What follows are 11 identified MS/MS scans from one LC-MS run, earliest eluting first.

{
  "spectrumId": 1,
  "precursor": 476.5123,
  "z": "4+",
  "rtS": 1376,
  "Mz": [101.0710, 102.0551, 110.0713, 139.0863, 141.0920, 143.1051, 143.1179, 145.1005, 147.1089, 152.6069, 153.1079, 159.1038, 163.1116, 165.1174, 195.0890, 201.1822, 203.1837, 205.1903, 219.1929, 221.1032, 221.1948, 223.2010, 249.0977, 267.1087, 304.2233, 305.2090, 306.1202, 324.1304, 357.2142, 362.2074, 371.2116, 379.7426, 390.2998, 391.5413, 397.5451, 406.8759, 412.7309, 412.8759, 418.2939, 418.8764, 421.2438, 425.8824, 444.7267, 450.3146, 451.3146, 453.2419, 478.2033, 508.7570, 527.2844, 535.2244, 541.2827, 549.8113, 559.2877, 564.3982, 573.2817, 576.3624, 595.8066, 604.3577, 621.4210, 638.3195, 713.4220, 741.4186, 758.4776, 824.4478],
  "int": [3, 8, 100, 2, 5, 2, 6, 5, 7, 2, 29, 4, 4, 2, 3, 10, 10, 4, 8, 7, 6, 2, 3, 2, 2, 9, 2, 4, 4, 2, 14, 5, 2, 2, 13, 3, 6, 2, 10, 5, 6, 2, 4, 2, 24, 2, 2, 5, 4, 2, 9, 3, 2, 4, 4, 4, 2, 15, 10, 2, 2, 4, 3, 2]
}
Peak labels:
| m/z | ion |
|---|---|
| 101.0710 | imm. Q |
| 102.0551 | imm. E |
| 110.0713 | imm. H |
| 249.0977 | internal EH-H2O |
| 267.1087 | internal EH |
| 305.2090 | intact tag |
| 306.1202 | internal GEH-H2O |
| 324.1304 | internal GEH |
| 362.2074 | b4-H2O++ |
| 371.2116 | b4++ |
| 379.7426 | y4++ |
| 390.2998 | a1 |
| 418.2939 | b1 |
| 444.7267 | b5++ |
| 451.3146 | y1 |
| 508.7570 | b6++ |
| 564.3982 | y2 |
| 573.2817 | b7++ |
| 576.3624 | a3 |
| 604.3577 | b3 |
| 621.4210 | y3 |
| 713.4220 | a4 |
| 741.4186 | b4 |
| 758.4776 | y4 |
| 824.4478 | b5-CH4SO |
Suggested sequence: [iTRAQ8plex]-IGEHM[Oxidation]QEHGIK[iTRAQ8plex]
ID confidence: 0.99
Other candidates: n/a

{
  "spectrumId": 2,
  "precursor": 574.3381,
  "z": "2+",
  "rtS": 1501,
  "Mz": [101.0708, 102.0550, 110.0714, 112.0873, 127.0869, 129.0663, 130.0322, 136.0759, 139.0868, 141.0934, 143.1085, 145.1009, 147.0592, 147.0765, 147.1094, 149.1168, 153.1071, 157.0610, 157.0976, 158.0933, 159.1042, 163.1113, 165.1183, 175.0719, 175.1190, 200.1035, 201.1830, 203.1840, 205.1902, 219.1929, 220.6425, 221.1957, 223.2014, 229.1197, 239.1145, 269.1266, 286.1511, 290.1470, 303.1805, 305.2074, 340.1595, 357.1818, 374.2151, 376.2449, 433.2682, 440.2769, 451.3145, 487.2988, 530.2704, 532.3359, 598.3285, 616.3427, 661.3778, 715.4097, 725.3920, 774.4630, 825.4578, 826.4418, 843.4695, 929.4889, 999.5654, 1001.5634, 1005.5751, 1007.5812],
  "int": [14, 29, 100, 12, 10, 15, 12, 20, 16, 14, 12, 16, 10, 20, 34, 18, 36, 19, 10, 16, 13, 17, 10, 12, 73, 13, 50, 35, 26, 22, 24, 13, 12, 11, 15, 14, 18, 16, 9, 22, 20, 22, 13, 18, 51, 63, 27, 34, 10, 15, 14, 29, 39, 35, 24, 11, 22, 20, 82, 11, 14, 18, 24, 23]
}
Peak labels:
| m/z | ion |
|---|---|
| 101.0708 | imm. Q |
| 102.0550 | imm. E |
| 112.0873 | imm. R-NH3 |
| 158.0933 | y1-NH3 |
| 175.1190 | y1 |
| 286.1511 | y2-NH3 |
| 303.1805 | y2 |
| 357.1818 | y3-NH3 |
| 374.2151 | y3 |
| 433.2682 | b1 |
| 487.2988 | y4 |
| 532.3359 | b2 |
| 598.3285 | y5-H2O |
| 616.3427 | y5 |
| 661.3778 | b3 |
| 715.4097 | y6 |
| 774.4630 | b4 |
Suggested sequence: [iTRAQ8plex]-QVEIAQR
ID confidence: 0.99
Other candidates: n/a

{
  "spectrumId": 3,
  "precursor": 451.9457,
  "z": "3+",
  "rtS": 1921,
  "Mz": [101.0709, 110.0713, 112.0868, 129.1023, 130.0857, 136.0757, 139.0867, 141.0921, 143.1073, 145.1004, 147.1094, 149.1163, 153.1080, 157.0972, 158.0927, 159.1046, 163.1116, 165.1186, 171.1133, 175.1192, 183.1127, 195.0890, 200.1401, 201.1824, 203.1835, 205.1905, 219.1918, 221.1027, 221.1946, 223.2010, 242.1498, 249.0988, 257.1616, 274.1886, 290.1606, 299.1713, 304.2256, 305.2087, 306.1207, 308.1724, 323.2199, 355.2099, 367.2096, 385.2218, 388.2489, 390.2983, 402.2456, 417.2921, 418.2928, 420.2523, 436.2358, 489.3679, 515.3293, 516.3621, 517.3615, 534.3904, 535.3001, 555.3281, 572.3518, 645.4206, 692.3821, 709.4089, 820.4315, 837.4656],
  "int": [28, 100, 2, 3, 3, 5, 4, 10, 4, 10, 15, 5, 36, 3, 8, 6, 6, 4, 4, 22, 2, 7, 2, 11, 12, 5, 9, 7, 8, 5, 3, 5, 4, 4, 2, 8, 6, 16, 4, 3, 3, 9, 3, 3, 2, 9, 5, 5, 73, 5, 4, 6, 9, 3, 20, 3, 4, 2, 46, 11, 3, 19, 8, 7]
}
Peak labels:
| m/z | ion |
|---|---|
| 101.0709 | imm. Q |
| 110.0713 | imm. H |
| 112.0868 | imm. R-NH3 |
| 158.0927 | y1-NH3 |
| 171.1133 | internal GL |
| 175.1192 | y1 |
| 195.0890 | internal HG |
| 242.1498 | internal LQ |
| 257.1616 | y2-NH3 |
| 274.1886 | y2 |
| 299.1713 | internal GLQ |
| 308.1724 | internal HGL |
| 355.2099 | y6++ |
| 385.2218 | y3-NH3 |
| 390.2983 | a1 |
| 402.2456 | y3 |
| 418.2928 | b1 |
| 420.2523 | b5++ |
| 489.3679 | a2 |
| 515.3293 | y4 |
| 517.3615 | b2 |
| 555.3281 | y5-NH3 |
| 572.3518 | y5 |
| 645.4206 | b3 |
| 692.3821 | y6-NH3 |
| 709.4089 | y6 |
| 820.4315 | y7-NH3 |
| 837.4656 | y7 |
Suggested sequence: [iTRAQ8plex]-LVQHGLQVR
ID confidence: 0.99
Other candidates: n/a
Protein's organism: Capra hircus

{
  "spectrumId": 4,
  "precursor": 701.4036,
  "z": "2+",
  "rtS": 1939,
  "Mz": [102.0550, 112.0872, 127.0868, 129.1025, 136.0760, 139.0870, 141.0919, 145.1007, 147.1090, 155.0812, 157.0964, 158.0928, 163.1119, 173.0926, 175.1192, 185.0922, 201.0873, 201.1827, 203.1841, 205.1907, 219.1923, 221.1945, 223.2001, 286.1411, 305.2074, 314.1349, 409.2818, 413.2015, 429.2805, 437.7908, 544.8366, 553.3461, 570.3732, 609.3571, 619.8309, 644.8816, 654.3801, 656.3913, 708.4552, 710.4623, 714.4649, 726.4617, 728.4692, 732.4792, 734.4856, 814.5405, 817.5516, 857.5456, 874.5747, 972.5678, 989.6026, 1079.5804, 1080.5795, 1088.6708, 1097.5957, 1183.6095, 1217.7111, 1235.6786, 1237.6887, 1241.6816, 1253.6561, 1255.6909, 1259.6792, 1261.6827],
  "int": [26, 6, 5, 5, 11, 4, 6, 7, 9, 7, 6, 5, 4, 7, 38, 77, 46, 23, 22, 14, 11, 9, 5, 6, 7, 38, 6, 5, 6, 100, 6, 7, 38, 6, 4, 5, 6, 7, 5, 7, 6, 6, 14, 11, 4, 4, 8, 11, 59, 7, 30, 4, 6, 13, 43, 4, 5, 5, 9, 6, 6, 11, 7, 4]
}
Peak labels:
| m/z | ion |
|---|---|
| 102.0550 | imm. E |
| 112.0872 | imm. R-NH3 |
| 127.0868 | internal GP-CO |
| 155.0812 | internal GP |
| 157.0964 | a2 |
| 158.0928 | y1-NH3 |
| 173.0926 | internal AE-CO |
| 175.1192 | y1 |
| 185.0922 | b2 |
| 201.0873 | internal AE |
| 286.1411 | a3 |
| 314.1349 | b3 |
| 413.2015 | b4 |
| 429.2805 | y5-NH3++ |
| 437.7908 | y5++ |
| 544.8366 | y7++ |
| 609.3571 | y8++ |
| 644.8816 | y9++ |
| 817.5516 | y4 |
| 857.5456 | y5-NH3 |
| 874.5747 | y5 |
| 972.5678 | y6-NH3 |
| 989.6026 | y6 |
| 1088.6708 | y7 |
| 1217.7111 | y8 |
Suggested sequence: [Acetyl]-AAEVDGPLK[iTRAQ8plex]R
ID confidence: 0.99
Other candidates: n/a
Protein's organism: Capra hircus

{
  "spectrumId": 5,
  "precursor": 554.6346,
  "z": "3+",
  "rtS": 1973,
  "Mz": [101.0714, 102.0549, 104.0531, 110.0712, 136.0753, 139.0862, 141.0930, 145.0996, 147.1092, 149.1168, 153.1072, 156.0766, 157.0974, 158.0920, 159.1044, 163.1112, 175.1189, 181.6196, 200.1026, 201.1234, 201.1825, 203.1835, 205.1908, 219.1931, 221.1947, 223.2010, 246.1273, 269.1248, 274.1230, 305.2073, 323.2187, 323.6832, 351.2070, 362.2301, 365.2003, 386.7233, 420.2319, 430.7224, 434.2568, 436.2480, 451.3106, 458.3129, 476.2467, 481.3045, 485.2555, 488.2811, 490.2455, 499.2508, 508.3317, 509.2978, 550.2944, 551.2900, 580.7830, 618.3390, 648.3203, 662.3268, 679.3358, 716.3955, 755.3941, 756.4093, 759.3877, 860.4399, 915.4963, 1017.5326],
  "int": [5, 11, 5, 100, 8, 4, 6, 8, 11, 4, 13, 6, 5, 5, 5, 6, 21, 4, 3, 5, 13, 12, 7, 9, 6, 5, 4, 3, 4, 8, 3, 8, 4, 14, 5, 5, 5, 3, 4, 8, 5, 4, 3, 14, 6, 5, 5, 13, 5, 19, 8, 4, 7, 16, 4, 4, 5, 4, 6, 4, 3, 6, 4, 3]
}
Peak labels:
| m/z | ion |
|---|---|
| 101.0714 | imm. Q |
| 102.0549 | imm. E |
| 110.0712 | imm. H |
| 158.0920 | y1-NH3 |
| 175.1189 | y1 |
| 323.6832 | b3++ |
| 362.2301 | b1 |
| 365.2003 | b4-H2O++ |
| 481.3045 | a2 |
| 488.2811 | y4 |
| 509.2978 | b2 |
| 716.3955 | y6 |
| 915.4963 | y8 |
Suggested sequence: [iTRAQ8plex]-GFHTAQVELAER
ID confidence: 0.98
Other candidates: n/a

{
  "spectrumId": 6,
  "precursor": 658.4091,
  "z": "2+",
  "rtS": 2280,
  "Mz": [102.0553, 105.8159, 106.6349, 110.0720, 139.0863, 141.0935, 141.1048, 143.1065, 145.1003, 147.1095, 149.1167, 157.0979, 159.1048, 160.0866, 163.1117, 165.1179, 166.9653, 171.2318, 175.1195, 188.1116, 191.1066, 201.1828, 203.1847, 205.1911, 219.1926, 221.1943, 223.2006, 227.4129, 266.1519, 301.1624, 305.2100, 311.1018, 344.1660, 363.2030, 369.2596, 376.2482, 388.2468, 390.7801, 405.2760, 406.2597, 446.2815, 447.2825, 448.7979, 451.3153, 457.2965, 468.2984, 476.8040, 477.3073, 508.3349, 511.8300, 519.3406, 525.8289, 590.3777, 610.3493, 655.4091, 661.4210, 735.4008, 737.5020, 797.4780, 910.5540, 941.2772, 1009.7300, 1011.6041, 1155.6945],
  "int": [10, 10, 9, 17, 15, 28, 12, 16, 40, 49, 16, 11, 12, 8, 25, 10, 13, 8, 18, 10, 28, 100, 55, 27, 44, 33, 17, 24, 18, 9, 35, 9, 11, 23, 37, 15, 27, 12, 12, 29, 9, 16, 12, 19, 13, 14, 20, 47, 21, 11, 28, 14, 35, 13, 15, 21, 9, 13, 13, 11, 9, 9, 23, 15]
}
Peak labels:
| m/z | ion |
|---|---|
| 305.2100 | intact tag |
| 406.2597 | b1 |
| 451.3153 | y1 |
| 508.3349 | y2 |
| 519.3406 | b2 |
| 590.3777 | b3 |
| 655.4091 | y3 |
| 661.4210 | b4 |
| 797.4780 | y5 |
| 910.5540 | y6 |
Suggested sequence: [iTRAQ8plex]-TLAAFGK[iTRAQ8plex]
ID confidence: 0.90
Other candidates: n/a

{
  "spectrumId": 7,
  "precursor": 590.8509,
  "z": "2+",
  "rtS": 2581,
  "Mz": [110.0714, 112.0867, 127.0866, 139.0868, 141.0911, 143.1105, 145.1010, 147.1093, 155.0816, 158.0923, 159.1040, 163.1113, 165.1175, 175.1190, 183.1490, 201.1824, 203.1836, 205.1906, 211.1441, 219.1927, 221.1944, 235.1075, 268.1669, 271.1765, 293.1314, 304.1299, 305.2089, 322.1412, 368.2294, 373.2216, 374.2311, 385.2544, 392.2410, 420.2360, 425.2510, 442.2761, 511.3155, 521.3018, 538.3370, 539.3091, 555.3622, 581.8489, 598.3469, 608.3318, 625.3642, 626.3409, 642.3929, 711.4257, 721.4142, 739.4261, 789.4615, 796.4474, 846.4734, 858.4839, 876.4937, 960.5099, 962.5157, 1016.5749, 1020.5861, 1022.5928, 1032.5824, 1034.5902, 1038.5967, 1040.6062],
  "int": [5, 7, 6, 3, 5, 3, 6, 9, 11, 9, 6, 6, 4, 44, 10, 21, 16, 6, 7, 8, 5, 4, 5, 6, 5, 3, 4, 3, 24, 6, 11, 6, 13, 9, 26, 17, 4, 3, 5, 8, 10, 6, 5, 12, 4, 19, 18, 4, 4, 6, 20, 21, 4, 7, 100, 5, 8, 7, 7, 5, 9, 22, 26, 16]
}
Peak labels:
| m/z | ion |
|---|---|
| 112.0867 | imm. R-NH3 |
| 127.0866 | internal GP-CO |
| 155.0816 | internal GP |
| 158.0923 | y1-NH3 |
| 175.1190 | y1 |
| 183.1490 | internal PL-CO |
| 211.1441 | internal PL |
| 235.1075 | internal FS |
| 268.1669 | internal LGP |
| 271.1765 | y2-NH3 |
| 305.2089 | intact tag |
| 368.2294 | y3-NH3 |
| 385.2544 | y3 |
| 392.2410 | b1 |
| 425.2510 | y4-NH3 |
| 442.2761 | y4 |
| 511.3155 | a2 |
| 521.3018 | b2-H2O |
| 538.3370 | y5-NH3 |
| 539.3091 | b2 |
| 555.3622 | y5 |
| 581.8489 | parent-H2O++ |
| 598.3469 | a3 |
| 608.3318 | b3-H2O |
| 625.3642 | y6-NH3 |
| 626.3409 | b3 |
| 642.3929 | y6 |
| 721.4142 | b4-H2O |
| 739.4261 | b4 |
| 789.4615 | y7 |
| 796.4474 | b5 |
Suggested sequence: [iTRAQ8plex]-SFSLGPLR
ID confidence: 0.99
Other candidates: n/a

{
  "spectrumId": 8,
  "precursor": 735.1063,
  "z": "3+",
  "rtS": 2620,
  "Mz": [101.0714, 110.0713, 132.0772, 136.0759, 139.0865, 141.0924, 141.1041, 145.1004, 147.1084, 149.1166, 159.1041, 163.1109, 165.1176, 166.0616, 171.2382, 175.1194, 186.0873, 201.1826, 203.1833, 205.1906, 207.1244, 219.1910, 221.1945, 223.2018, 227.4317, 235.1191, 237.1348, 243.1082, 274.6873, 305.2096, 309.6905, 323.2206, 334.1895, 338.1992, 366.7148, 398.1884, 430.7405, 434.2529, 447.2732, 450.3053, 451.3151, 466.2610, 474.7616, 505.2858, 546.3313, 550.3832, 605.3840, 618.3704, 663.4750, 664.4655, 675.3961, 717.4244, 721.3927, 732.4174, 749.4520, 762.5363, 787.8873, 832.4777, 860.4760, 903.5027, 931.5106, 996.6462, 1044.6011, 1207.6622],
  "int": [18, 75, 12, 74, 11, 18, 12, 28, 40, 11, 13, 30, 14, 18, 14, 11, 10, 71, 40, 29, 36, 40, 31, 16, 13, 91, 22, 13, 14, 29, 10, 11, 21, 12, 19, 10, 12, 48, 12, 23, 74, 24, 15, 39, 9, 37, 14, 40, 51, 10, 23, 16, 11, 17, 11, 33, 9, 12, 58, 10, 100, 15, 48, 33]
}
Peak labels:
| m/z | ion |
|---|---|
| 101.0714 | imm. Q |
| 110.0713 | imm. H |
| 136.0759 | imm. Y |
| 186.0873 | internal GQ |
| 207.1244 | internal PH-CO |
| 235.1191 | internal PH |
| 237.1348 | internal HV |
| 243.1082 | internal GGQ |
| 305.2096 | intact tag |
| 434.2529 | b1 |
| 447.2732 | internal PHVL |
| 450.3053 | y5++ |
| 451.3151 | y1 |
| 505.2858 | b2 |
| 550.3832 | y2 |
| 618.3704 | b3 |
| 663.4750 | y3 |
| 675.3961 | b4 |
| 721.3927 | b11++ |
| 732.4174 | b5 |
| 762.5363 | y4 |
| 832.4777 | a6 |
| 860.4760 | b6 |
| 931.5106 | b7 |
| 996.6462 | y6 |
| 1044.6011 | b8 |
| 1207.6622 | b9 |
Suggested sequence: [iTRAQ8plex]-EALGGQALYPHVLVK[iTRAQ8plex]
ID confidence: 0.99
Other candidates: n/a
Protein's organism: Capra hircus

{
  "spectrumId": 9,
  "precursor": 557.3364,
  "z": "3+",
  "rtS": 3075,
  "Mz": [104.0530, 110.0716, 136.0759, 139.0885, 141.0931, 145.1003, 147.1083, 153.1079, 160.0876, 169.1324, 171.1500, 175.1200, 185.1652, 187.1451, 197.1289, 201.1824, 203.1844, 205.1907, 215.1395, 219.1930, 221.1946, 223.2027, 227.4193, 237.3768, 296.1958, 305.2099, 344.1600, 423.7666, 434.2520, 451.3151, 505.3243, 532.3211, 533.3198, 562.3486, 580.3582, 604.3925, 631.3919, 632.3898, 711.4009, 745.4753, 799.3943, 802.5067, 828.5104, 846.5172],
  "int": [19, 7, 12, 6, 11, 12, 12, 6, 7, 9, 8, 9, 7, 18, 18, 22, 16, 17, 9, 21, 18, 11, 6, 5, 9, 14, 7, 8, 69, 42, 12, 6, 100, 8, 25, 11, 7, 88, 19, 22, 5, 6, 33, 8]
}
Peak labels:
| m/z | ion |
|---|---|
| 104.0530 | imm. M |
| 187.1451 | internal IT-CO |
| 197.1289 | internal IT-H2O |
| 215.1395 | internal IT |
| 305.2099 | intact tag |
| 434.2520 | b1 |
| 451.3151 | y1 |
| 505.3243 | a2 |
| 533.3198 | b2 |
| 562.3486 | y2-H2O |
| 580.3582 | y2 |
| 604.3925 | a3 |
| 632.3898 | b3 |
| 711.4009 | y3 |
| 745.4753 | b4 |
| 828.5104 | b5-H2O |
| 846.5172 | b5 |
Suggested sequence: [iTRAQ8plex]-EVVITLMEK[iTRAQ8plex]
ID confidence: 0.99
Other candidates: n/a
Protein's organism: Capra hircus

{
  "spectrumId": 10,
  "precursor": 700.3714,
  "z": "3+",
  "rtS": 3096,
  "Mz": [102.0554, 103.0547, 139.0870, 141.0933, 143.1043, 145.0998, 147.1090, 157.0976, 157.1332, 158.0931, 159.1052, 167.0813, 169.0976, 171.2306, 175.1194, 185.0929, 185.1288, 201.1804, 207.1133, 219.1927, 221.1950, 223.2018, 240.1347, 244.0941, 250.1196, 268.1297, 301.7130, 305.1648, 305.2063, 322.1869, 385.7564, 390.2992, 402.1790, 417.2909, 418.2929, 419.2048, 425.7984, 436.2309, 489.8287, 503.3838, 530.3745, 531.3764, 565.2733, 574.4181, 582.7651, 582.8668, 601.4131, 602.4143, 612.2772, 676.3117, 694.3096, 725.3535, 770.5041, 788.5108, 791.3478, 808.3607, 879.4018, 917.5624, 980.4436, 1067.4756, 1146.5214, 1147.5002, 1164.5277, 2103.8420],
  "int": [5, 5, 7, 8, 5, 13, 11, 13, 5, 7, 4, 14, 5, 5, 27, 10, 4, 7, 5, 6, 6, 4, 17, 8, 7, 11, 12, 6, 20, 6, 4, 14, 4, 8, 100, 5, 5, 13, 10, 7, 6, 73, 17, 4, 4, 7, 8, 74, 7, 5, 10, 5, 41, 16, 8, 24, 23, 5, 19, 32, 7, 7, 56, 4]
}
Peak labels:
| m/z | ion |
|---|---|
| 102.0554 | imm. E |
| 157.0976 | internal PS-CO |
| 157.1332 | internal IA-CO |
| 158.0931 | y1-NH3 |
| 167.0813 | internal PS-H2O |
| 175.1194 | y1 |
| 185.0929 | internal PS |
| 185.1288 | internal IA |
| 244.0941 | internal NE |
| 305.1648 | y2-NH3 |
| 322.1869 | y2 |
| 390.2992 | a1 |
| 418.2929 | b1 |
| 419.2048 | y3-NH3 |
| 436.2309 | y3 |
| 503.3838 | a2 |
| 531.3764 | b2 |
| 565.2733 | y4 |
| 574.4181 | a3 |
| 582.7651 | y10++ |
| 602.4143 | b3 |
| 676.3117 | y5-H2O |
| 694.3096 | y5 |
| 770.5041 | b5-H2O |
| 788.5108 | b5 |
| 808.3607 | y6 |
| 879.4018 | y7 |
| 917.5624 | b6-H2O |
| 980.4436 | y8 |
| 1067.4756 | y9 |
| 1146.5214 | y10-H2O |
| 1147.5002 | y10-NH3 |
| 1164.5277 | y10 |
Suggested sequence: [iTRAQ8plex]-IIAVSFPSTANEENFR
ID confidence: 0.99
Other candidates: n/a

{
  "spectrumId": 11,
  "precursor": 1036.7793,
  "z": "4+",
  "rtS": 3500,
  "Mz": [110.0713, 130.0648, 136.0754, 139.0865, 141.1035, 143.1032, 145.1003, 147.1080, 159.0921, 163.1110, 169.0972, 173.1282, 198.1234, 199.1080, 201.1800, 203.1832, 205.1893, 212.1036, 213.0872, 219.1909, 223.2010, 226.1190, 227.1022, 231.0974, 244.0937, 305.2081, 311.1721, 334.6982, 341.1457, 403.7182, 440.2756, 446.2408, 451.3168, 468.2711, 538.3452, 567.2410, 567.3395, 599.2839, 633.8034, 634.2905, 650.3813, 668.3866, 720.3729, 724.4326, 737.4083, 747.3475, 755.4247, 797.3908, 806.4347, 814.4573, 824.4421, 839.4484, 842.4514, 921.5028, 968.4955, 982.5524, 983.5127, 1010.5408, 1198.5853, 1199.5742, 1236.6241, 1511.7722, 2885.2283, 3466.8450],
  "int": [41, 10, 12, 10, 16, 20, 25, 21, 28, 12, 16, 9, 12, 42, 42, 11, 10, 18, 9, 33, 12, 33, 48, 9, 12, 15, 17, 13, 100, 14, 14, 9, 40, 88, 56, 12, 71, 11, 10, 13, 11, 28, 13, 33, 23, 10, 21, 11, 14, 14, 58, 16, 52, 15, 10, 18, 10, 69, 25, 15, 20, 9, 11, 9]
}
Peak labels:
| m/z | ion |
|---|---|
| 110.0713 | imm. H |
| 136.0754 | imm. Y |
| 159.0921 | imm. W |
| 169.0972 | internal PA |
| 198.1234 | internal PQ-CO |
| 199.1080 | internal PE-CO |
| 212.1036 | internal PN |
| 213.0872 | internal DP |
| 226.1190 | internal PQ |
| 227.1022 | internal PE |
| 231.0974 | internal TE |
| 244.0937 | internal QD |
| 311.1721 | internal PNV |
| 341.1457 | internal PQD |
| 440.2756 | a1 |
| 451.3168 | y1 |
| 468.2711 | b1 |
| 538.3452 | y2 |
| 567.2410 | internal PEPQD |
| 567.3395 | b2 |
| 650.3813 | b3-H2O |
| 668.3866 | b3 |
| 724.4326 | y3 |
| 737.4083 | b4-H2O |
| 755.4247 | b4 |
| 814.4573 | a5 |
| 824.4421 | y18+++ |
| 839.4484 | y4 |
| 842.4514 | b5 |
| 921.5028 | b6-H2O |
| 968.4955 | y5 |
| 982.5524 | a7 |
| 1010.5408 | b7 |
| 1198.5853 | y7 |
| 1236.6241 | b9 |
| 1511.7722 | y10 |
Suggested sequence: [iTRAQ8plex]-YVTSSPAPEPQDPNVYFVHSILTVTEEDWSK[iTRAQ8plex]
ID confidence: 0.99
Other candidates: n/a

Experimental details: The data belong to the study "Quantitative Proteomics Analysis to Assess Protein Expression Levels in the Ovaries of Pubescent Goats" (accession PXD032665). The sample under study is from Capra hircus. Sample details: strain: Anhui white goat; material: ovary; itraq mix: prepubertal and pubertal ovaries. The peptides result from digestion with trypsin. MS instrument: Q Exactive HF.